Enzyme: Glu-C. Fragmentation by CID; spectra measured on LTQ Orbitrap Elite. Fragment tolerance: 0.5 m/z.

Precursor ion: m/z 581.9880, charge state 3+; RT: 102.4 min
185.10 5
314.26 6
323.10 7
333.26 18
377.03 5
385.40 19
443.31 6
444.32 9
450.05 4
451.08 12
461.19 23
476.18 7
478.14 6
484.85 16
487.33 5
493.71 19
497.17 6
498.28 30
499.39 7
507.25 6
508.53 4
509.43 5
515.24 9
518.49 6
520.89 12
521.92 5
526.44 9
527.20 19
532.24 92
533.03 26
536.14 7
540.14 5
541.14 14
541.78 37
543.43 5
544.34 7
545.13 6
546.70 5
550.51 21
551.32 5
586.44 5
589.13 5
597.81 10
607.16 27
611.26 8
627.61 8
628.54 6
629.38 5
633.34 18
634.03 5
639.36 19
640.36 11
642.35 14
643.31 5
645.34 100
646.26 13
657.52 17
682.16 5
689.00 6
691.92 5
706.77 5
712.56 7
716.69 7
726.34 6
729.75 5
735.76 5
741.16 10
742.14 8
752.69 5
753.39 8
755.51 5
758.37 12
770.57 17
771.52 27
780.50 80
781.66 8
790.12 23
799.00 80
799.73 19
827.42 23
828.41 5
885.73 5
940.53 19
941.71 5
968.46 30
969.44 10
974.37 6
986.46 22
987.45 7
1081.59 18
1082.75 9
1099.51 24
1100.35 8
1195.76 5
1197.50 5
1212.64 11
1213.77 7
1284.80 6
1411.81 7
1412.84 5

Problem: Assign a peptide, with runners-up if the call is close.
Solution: ALTNSGIIDTLIAQGKE (99%)

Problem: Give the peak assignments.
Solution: y3 (333.26), y4 (461.19), y5 (532.24), y6 (645.34), y6^2 (323.10), y7 (758.37), y15^2 (780.50), b2 (185.10), b5 (487.33), b10 (986.46), b10^2 (493.71), b11 (1099.51), b11^2 (550.51), b12 (1212.64), b12^2 (607.16), b13^2 (642.35), b14 (1411.81), b16^2 (799.00), y5-17 (515.24), y15-18^2 (771.52), b6-17 (527.20), b7-18 (639.36), b8-17 (753.39), b10-18 (968.46), b10-18^2 (484.85), b11-18 (1081.59), b11-18^2 (541.78), b12-18^2 (597.81), b13-18^2 (633.34), b16-18^2 (790.12), y6 iso1 (646.26), b10-18 iso1 (969.44), b10 iso1 (987.45), b11-18 iso1 (1082.75), b11 iso1 (1100.35), b12 iso1 (1213.77), b14 iso1 (1412.84)

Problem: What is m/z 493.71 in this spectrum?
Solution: The signal at m/z 493.71 corresponds to b10^2, namely the first 10 residues (ALTNSGIIDT), charge 2+.

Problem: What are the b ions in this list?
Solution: b2, b5, b10, b11, b12, b13, b14 and b16.

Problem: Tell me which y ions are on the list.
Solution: y3, y4, y5, y6, y7 and y15.

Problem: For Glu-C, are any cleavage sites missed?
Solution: The peptide contains none.